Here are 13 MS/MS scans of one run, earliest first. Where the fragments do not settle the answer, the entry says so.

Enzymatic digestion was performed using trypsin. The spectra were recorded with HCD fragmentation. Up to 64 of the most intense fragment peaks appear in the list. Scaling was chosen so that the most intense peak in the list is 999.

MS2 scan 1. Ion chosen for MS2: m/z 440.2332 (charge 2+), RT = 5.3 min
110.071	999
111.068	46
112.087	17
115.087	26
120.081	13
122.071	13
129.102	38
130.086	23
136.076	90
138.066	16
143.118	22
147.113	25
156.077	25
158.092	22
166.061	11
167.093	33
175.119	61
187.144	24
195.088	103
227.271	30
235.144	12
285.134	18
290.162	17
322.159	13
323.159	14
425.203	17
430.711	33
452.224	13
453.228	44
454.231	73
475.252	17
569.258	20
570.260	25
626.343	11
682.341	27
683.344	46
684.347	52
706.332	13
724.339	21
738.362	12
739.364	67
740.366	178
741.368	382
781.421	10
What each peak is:
ion	m/z
y1+ +K	147.11
y4+ +EAQ	475.25
y1-H2O+	129.10
y1-NH3+	130.09
a2+	115.09
Imm-Y	136.08
First choice: AAYVEAQK (confidence 35%)

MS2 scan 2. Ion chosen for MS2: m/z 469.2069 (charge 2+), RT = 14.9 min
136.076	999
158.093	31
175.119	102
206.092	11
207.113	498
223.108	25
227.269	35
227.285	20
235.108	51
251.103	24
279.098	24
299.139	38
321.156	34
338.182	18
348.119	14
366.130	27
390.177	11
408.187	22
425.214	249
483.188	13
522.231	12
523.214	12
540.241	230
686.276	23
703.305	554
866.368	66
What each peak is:
ion	m/z
y1+ +R	175.12
y2+ +Y	338.18
y3+ +S	425.21
y4+ +D	540.24
y5+ +Y	703.31
y6+ +Y	866.37
b2+ +AY	235.11
y1-NH3+	158.09
y2-NH3+	321.16
y3-NH3+	408.19
y4-H2O+	522.23
y4-NH3+	523.21
y5-NH3+	686.28
a2+	207.11
int. SY-CO	223.11
int. SY	251.10
int. YD	279.10
int. YDS-H2O	348.12
int. YDS	366.13
Imm-Y	136.08
First choice: AYYDSYR (confidence 99%)
Calculated monoisotopic mass: 936.3977 Da
Mass error: +1.6 ppm
Peptide ends: one end was not made by the enzyme
Residues whose order the peaks leave open: none

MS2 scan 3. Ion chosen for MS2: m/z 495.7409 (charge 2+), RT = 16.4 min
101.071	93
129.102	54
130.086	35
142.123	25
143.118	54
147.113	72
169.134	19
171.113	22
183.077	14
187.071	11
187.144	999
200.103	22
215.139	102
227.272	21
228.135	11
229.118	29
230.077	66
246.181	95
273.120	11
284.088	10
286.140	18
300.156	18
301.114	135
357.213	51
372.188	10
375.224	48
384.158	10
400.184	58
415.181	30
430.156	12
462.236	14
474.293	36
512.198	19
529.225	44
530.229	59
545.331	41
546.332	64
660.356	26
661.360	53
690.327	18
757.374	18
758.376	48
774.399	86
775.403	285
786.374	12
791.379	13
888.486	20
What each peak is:
ion	m/z
y1+ +K	147.11
y3+ +WE	462.24
y5+ +PM	690.33
y6+ +T	791.38
b2+ +AQ	200.10
y1-H2O+	129.10
y1-NH3+	130.09
b2-NH3+	183.08
Imm-Q	101.07
First choice: AQTPMWEK (confidence 70%)

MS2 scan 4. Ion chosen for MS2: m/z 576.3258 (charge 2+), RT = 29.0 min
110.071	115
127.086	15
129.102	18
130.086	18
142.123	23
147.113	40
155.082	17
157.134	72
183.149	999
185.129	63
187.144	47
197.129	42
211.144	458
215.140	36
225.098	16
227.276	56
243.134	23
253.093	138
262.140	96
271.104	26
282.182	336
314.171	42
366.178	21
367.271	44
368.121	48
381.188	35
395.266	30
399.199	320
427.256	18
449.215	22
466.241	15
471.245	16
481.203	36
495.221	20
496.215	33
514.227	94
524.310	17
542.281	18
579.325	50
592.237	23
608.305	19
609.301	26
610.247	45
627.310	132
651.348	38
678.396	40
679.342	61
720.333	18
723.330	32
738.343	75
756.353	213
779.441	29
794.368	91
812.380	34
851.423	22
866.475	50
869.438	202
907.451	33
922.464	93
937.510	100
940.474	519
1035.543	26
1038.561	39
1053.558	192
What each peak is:
ion	m/z
y3+ +QYR	466.24
y4+ +I	579.33
y5+ +V	678.40
y6+ +T	779.44
y7+ +S	866.48
y8+ +A	937.51
y9+ +T	1038.56
b2+ +LT	215.14
y3-NH3+	449.22
b2-H2O+	197.13
a2+	187.14
First choice: LTASTVIQYR (confidence 90%)
Calculated monoisotopic mass: 1150.6346 Da
Mass error: +2.1 ppm
Peptide ends: one end was not made by the enzyme
Residues whose order the peaks leave open: Q8-R10

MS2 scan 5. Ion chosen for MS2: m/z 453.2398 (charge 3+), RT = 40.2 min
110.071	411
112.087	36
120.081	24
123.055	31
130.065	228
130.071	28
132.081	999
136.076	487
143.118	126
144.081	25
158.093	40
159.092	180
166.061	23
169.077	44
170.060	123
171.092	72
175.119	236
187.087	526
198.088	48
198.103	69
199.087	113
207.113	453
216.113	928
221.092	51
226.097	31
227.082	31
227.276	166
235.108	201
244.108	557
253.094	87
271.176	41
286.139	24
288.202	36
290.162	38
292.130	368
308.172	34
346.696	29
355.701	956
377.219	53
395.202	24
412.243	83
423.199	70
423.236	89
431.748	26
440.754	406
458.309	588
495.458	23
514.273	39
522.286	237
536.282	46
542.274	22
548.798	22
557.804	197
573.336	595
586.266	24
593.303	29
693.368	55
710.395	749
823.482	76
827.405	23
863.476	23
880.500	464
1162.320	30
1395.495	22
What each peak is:
ion	m/z
y1+ +R	175.12
y2+ +L	288.20
y4+ +GL	458.31
y5+ +D	573.34
y6+ +H	710.40
y6++	355.70
y7+ +I	823.48
y7++	412.24
y8+ +G	880.50
y8++	440.75
y9++ +Y	522.29
y10++ +A	557.80
b2+ +GW	244.11
y1-NH3+	158.09
y2-NH3+	271.18
y6-NH3+	693.37
y6-H2O++	346.70
y8-NH3+	863.48
y8-H2O++	431.75
y10-H2O++	548.80
b2-H2O+	226.10
a2+	216.11
int. AY-CO	207.11
int. YG	221.09
int. AY	235.11
int. HD	253.09
int. DGL	286.14
int. AYG	292.13
int. GIH	308.17
int. GIHD	423.20
Imm-H	110.07
Imm-R-NH3	112.09
Imm-Y	136.08
Imm-W	159.09
First choice: GWAYGIHDGLLR (confidence 99%)
Calculated monoisotopic mass: 1356.6939 Da
Mass error: +2.7 ppm
Peptide ends: one end was not made by the enzyme
Residues whose order the peaks leave open: G1-W2, G9-L10

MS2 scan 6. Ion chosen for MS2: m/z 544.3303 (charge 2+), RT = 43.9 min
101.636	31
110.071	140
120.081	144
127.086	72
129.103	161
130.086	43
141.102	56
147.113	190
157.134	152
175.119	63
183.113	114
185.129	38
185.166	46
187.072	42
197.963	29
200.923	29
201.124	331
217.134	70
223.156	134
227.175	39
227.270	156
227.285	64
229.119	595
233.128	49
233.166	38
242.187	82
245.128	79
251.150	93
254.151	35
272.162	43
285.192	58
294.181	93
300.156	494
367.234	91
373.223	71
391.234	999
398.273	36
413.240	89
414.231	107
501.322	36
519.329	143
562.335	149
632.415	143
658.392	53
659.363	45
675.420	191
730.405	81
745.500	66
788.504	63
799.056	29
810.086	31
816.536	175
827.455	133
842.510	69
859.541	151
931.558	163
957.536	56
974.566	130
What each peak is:
ion	m/z
y1+ +K	147.11
y2+ +F	294.18
y3+ +P	391.23
y4+ +K[+43.0058]	562.34
y5+ +I	675.42
y6+ +I	788.50
y7+ +A	859.54
y8+ +D	974.57
b2+ +ID	229.12
b3+ +A	300.16
b4+ +I	413.24
y1-H2O+	129.10
y1-NH3+	130.09
y3-H2O+	373.22
y5-NH3+	658.39
y7-NH3+	842.51
y8-NH3+	957.54
a2+	201.12
a3+	272.16
int. AI-CO	157.13
int. AI	185.13
int. DA	187.07
int. PF-CO	217.13
int. II	227.18
int. PF	245.13
int. IK[+43.0058]	285.19
int. IIK[+43.0058]	398.27
Imm-F	120.08
First choice: IDAIIK[+43.0058]PFK (confidence 85%)
Calculated monoisotopic mass: 1086.6437 Da
Mass error: +2.1 ppm
Residues whose order the peaks leave open: none

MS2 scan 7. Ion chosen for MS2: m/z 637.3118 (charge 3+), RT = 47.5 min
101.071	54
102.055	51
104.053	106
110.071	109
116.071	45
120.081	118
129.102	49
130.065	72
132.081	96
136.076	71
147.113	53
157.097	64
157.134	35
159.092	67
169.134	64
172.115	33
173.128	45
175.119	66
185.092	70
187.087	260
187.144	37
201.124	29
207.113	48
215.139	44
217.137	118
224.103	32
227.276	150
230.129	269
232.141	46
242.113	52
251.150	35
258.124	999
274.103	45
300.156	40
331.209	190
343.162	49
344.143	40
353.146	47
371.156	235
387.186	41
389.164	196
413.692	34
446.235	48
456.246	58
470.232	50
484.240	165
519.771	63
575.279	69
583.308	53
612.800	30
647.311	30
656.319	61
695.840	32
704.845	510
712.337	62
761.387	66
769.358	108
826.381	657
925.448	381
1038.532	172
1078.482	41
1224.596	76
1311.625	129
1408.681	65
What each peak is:
ion	m/z
y1+ +R	175.12
y2+ +G	232.14
y3+ +V	331.21
y4+ +D	446.24
y5+ +E	575.28
y6+ +H	712.34
y7+ +G	769.36
y8+ +G	826.38
y8++	413.69
y9+ +V	925.45
y10+ +L	1038.53
y10++	519.77
y12+ +GE	1224.60
y12++	612.80
y13+ +S	1311.63
y13++	656.32
y14+ +P	1408.68
y14++	704.85
y15++ +L	761.39
b2+ +AW	258.12
b3+ +M	389.16
y13-H2O++	647.31
y14-H2O++	695.84
b3-H2O+	371.16
b4-H2O+	484.24
a2+	230.13
int. VG-CO	129.10
int. VG	157.10
int. PS	185.09
int. PSG-H2O	224.10
int. PSG	242.11
int. SGE	274.10
int. GEL	300.16
int. EDV	344.14
int. SGEL	387.19
int. PSGELV	583.31
Imm-E	102.06
Imm-M	104.05
Imm-H	110.07
Imm-W	159.09
First choice: AWMLPSGELVGGHEDVGR (confidence 99%)
Calculated monoisotopic mass: 1908.9152 Da
Mass error: -0.9 ppm
Peptide ends: one end was not made by the enzyme
Residues whose order the peaks leave open: A1-W2, G7-E8

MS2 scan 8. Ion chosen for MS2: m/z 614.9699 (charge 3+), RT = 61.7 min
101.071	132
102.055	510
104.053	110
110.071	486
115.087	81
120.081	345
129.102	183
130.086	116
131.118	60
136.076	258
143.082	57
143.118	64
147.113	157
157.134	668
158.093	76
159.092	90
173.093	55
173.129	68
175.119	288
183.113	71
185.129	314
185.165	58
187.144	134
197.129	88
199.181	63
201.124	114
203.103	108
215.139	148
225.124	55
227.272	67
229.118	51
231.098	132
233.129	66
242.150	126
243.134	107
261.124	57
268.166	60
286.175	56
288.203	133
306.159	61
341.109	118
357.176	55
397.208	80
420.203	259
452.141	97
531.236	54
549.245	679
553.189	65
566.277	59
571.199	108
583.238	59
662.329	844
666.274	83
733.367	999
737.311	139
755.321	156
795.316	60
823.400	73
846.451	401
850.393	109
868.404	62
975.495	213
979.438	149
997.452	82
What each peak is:
ion	m/z
y1+ +R	175.12
y2+ +M	306.16
y3+ +N	420.20
y4+ +E	549.25
y5+ +I	662.33
y6+ +A	733.37
y7+ +L	846.45
y8+ +E	975.50
b2+ +AL	185.13
b3+ +T	286.18
b8+	755.32
b9+ +I	868.40
b10+ +E	997.45
y1-NH3+	158.09
y4-H2O+	531.24
b3-H2O+	268.17
b4-H2O+	397.21
b8-H2O+	737.31
b9-H2O+	850.39
b10-H2O+	979.44
a2+	157.13
int. LT-CO	187.14
int. LT-H2O	197.13
int. DI-CO	201.12
int. TE-CO	203.10
int. LT	215.14
int. IE-H2O	225.12
int. DI	229.12
int. TE	231.10
int. IE	243.13
int. AN[-17.0265]GD	341.11
int. IEN	357.18
Imm-E	102.06
Imm-M	104.05
First choice: ALTEAN[-17.0265]GDIELAIENMR (confidence 70%)

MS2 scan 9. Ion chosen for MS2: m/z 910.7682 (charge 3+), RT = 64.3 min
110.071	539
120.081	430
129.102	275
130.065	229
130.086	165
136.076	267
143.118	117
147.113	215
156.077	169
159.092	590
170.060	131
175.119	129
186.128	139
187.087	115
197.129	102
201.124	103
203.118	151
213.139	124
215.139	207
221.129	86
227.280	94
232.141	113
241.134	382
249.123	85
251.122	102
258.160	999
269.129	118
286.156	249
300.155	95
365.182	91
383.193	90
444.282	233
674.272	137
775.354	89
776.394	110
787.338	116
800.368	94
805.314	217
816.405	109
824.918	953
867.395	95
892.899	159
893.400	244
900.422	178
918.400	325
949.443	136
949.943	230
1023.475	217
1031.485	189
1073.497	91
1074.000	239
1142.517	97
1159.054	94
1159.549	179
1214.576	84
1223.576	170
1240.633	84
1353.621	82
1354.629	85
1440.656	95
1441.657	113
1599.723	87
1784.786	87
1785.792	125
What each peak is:
ion	m/z
y1+ +K	147.11
y7+	674.27
y8+ +M	805.31
y9+ +L	918.40
y10+ +I	1031.49
y11+ +Q	1159.55
y13+ +GH	1353.62
y14+ +S	1440.66
y18+	1784.79
y18++	892.90
y19++ +L	949.44
y21++ +TF	1073.50
b2+ +WV	286.16
y1-H2O+	129.10
y1-NH3+	130.09
y11-NH3+	1142.52
a2+	258.16
int. LT-H2O	197.13
int. LT	215.14
int. TF-CO	221.13
int. TF	249.12
int. EGL	300.16
Imm-H	110.07
Imm-F	120.08
Imm-W	159.09
y18++ iso1	893.40
y19++ iso1	949.94
y13+ iso1	1354.63
y14+ iso1	1441.66
y18+ iso1	1785.79
First choice: WVEGLTFLGESASGHQILMDGNSGD[-18.0106]K (confidence 15%); or WVEGLTFLGESASGHQILMD[-18.0106]GNSGDK (confidence 15%); or WVEGLTFLGESASGHQILMDGNS[-18.0106]GDK (confidence 10%)
Positional isomers that this scan does not fully resolve.

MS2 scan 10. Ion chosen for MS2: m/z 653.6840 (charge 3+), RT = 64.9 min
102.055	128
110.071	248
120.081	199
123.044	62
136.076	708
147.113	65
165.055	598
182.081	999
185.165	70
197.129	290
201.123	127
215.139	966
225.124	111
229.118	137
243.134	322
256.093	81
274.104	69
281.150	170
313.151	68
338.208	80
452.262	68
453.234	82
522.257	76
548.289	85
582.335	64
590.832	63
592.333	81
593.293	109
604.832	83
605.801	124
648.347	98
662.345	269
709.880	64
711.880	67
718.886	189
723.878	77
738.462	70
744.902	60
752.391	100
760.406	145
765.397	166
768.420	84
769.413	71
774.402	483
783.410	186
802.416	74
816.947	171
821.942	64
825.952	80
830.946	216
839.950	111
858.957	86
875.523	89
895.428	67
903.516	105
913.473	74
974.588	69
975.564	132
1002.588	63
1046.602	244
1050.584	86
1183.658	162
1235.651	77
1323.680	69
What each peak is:
ion	m/z
y1+ +Y	182.08
y2+ +V	281.15
y9+	975.56
y10+ +A	1046.60
y11+ +H	1183.66
y11++	592.33
y14++ +SAF	744.90
y15++ +D	802.42
y16++ +I	858.96
b2+ +EL	243.13
b15++	783.41
b16++ +L	839.95
b2-H2O+	225.12
b3-H2O+	338.21
b4-H2O+	453.23
b8-H2O+	895.43
b11-H2O+	1235.65
b14-H2O++	723.88
b15-H2O++	774.40
b16-H2O++	830.95
a1+	102.06
a2+	215.14
int. ID-CO	201.12
int. ID	229.12
int. DSA-H2O	256.09
int. DSA	274.10
int. PGGT	313.15
Imm-H	110.07
Imm-F	120.08
Imm-Y	136.08
First choice: ELIDSAFHALRPGGTLVY (confidence 99%)
Calculated monoisotopic mass: 1958.0262 Da
Mass error: +2.0 ppm
Peptide ends: one end was not made by the enzyme
Residues whose order the peaks leave open: E1-L2, S5-F7, L10-T15

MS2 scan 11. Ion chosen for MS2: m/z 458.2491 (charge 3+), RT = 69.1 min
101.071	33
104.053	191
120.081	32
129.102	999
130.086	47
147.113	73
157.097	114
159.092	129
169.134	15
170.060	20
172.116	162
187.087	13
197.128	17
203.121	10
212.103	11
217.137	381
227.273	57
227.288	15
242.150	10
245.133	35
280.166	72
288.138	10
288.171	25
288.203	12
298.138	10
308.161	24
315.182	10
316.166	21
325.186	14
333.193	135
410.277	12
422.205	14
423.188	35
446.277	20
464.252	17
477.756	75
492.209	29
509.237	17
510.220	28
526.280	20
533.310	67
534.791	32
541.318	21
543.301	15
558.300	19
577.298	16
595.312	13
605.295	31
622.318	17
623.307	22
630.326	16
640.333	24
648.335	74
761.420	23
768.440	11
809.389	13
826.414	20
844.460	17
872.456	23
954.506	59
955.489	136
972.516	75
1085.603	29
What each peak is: no ion series assigned
First choice: none found

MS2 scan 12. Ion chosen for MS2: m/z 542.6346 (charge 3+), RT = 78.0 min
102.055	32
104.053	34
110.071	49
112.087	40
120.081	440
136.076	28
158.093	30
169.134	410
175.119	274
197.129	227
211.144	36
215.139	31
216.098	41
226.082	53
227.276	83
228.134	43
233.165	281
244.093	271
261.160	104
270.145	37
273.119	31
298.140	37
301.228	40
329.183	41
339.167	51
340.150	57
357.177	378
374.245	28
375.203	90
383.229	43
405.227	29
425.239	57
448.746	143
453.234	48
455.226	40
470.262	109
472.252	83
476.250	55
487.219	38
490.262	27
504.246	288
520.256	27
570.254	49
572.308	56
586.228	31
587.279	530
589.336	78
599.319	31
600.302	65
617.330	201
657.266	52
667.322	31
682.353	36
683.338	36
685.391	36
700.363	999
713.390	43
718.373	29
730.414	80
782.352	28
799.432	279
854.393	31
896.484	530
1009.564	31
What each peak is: no ion series assigned
First choice: no confident match

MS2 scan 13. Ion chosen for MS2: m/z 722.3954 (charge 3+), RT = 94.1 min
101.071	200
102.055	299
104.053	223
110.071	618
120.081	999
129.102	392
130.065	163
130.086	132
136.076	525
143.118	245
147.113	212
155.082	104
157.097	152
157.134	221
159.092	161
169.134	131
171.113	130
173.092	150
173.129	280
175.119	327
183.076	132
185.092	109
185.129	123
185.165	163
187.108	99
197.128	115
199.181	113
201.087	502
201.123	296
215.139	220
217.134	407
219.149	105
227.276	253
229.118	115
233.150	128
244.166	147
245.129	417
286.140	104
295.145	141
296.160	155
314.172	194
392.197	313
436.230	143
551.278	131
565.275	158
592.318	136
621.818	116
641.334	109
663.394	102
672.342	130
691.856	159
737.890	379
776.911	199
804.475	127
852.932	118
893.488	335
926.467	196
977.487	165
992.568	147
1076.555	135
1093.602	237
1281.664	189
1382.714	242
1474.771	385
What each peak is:
ion	m/z
y1+ +R	175.12
y4+ +GFG	436.23
y6+ +VK	663.39
y8+ +TE	893.49
y10+ +TV	1093.60
b2+ +EA	201.09
b3+ +L	314.17
b2-H2O+	183.08
b3-H2O+	296.16
a1+	102.06
a2+	173.09
Imm-F	120.08
First choice: EALSSIGIQ[+0.9840]GLTVTEVKGFGR isolated at M+2 (confidence 80%); or EALSSIGIQGLTVTEVKGFGR isolated at M+3 (confidence 5%)
The 1 Da shift has two readings: isotope or deamidation.